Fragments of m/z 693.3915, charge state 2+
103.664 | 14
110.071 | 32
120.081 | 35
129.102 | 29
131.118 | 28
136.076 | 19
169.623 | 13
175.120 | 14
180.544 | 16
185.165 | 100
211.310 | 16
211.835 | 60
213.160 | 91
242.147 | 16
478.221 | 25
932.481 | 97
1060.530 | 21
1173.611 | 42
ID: LVLQGGNIISESR
ID confidence: probable
Mods: none
Elemental formula: C59H104N18O20
Calculated mass: 1384.7674 Da
Explained intensity: 61%
Bond coverage: 5 of 12
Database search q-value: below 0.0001
Source protein: DNA mismatch repair protein MutL (mutL, P49850)
Location: 123-135
Organism: Bacillus subtilis
Observed mass: 1384.768 Da
Order taken from the database: L1-V2, G5-I9, S10-S12
Matched peaks: 175.120 y1, 185.165 a2, 213.160 b2, 242.147 internal LQ, 478.221 y4, 932.481 y9, 1060.530 y10, 1173.611 y11

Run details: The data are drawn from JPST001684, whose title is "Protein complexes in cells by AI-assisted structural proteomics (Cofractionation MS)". The sample was taken from Bacillus subtilis subsp. subtilis str. 168. Recorded for this sample: strain: 168. Enzyme: trypsin. Acquired on Q Exactive.